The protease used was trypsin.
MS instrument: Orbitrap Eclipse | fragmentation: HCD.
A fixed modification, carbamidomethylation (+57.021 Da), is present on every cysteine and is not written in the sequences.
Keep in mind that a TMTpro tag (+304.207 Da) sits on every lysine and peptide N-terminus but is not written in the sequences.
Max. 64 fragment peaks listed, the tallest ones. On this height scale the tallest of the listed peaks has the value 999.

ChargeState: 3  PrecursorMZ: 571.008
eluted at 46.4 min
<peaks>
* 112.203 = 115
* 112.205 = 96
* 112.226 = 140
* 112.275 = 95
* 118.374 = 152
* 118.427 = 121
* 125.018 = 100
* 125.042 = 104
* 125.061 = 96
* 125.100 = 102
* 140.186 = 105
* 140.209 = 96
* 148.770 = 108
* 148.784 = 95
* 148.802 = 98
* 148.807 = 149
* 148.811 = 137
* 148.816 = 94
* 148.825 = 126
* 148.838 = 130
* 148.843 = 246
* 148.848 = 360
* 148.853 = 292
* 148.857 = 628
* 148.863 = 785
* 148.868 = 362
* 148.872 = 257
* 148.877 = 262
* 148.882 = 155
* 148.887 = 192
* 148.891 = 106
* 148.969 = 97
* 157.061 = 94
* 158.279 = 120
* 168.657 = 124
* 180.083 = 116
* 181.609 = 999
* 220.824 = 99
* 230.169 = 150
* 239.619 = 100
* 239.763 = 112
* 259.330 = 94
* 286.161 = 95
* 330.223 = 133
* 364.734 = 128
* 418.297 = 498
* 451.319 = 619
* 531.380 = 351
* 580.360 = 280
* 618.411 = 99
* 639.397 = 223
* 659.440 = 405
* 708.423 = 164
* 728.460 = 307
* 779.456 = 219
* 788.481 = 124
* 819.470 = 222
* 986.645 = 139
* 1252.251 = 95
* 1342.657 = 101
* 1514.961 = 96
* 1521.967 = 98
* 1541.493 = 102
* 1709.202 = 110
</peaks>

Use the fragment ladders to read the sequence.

The precursor is at m/z 571.008, its charge is 3+, and its neutral mass is 1710.002 Da.

y series, C-terminal residue first, counted from water plus a proton (19.018):
y1 451.319: +432.301 = K(+304.21)
y2 580.360: +129.041 = E
y3 708.423: +128.063 = Q
y4 779.456: +71.033 = A
Going from the last y ion to the whole peptide (MH+): 931.55 = a gap, left open

b series read N-terminus first; origin at a proton (1.007):
b1 418.297: +417.290 = L/I with the terminal +304.21
b2 531.380: +113.083 = L/I
b3 659.440: +128.060 = Q
b4 819.470: +160.030 = C(+57.02)

b 819.470 plus y 779.456 differs from the neutral mass plus two protons by 113.09 = L/I

ILQCIAQEK is the matched peptide, and its calculated mass is 1710.000 Da. Note that the steps do not separate L from I.

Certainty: 99%
Marked peaks:
- 418.30: b1
- 451.32: y1
- 531.38: b2
- 580.36: y2
- 659.44: b3
- 708.42: y3
- 779.46: y4
- 819.47: b4